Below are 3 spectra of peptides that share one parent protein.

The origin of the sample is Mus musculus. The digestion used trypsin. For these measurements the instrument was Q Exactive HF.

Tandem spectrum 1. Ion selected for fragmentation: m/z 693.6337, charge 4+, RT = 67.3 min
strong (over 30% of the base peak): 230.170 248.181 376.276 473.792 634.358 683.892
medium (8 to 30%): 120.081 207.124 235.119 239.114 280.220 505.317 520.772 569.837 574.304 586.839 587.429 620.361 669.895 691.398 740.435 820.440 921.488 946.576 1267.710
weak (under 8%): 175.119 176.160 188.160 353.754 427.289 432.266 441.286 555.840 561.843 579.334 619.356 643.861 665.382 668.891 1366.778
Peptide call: [+229.1629]-K[+229.1629]FFQEEVIPHHTEWEK[+229.1629]
Match probability: 99%
Ions assigned: 120.08 = Imm-F; 207.12 = int(PH-CO); 230.17 = tag ion; 235.12 = int(PH); 239.11 = int(HT); 376.28 = y1; 441.29 = b3++; 505.32 = y2; 520.77 = y6-H2O++; 569.84 = b5++; 587.43 = b1; 634.36 = b6++; 683.89 = b7++; 691.40 = y3; 740.44 = b8++; 820.44 = y4; 921.49 = y5; 1267.71 = b6; 1366.78 = b7

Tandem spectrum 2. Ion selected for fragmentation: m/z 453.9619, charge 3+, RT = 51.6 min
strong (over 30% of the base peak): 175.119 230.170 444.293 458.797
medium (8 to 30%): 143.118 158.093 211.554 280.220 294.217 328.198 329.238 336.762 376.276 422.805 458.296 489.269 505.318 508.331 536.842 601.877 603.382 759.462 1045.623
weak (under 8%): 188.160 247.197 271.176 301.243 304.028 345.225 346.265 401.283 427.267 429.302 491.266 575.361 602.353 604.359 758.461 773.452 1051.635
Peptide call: [+229.1629]-K[+229.1629]LTDVGIR
Match probability: 99%
Ions assigned: 158.09 = y1-NH3; 175.12 = y1; 230.17 = tag ion; 271.18 = y2-NH3; 294.22 = b1++; 328.20 = y3-NH3; 345.23 = y3; 401.28 = b3++; 427.27 = y4-NH3; 444.29 = y4; 458.80 = b4++; 508.33 = b5++; 536.84 = b6++; 773.45 = y7

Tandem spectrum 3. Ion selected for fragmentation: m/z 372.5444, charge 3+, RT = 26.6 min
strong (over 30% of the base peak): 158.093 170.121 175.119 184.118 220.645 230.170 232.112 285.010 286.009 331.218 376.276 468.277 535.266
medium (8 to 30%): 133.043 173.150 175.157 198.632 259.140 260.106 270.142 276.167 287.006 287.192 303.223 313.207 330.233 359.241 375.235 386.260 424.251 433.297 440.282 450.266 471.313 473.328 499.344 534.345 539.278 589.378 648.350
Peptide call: [+229.1629]-THIC[+57.0215]VTR
Match probability: 99%
Ions assigned: 133.04 = Imm-C(cam); 158.09 = y1-NH3; 175.12 = y1; 230.17 = tag ion; 259.14 = y2-NH3; 276.17 = y2; 303.22 = a1; 331.22 = b1; 375.24 = y3; 440.28 = a2; 450.27 = b2-H2O; 468.28 = b2; 535.27 = y4; 648.35 = y5

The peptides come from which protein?
Long-chain specific acyl-CoA dehydrogenase, mitochondrial (Acadl, P51174).

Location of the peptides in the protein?
KLTDVGIR (43-50), KFFQEEVIPHHTEWEK (66-81), THICVTR (339-345).

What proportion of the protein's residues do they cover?
Covered residues: 31/430 (7%).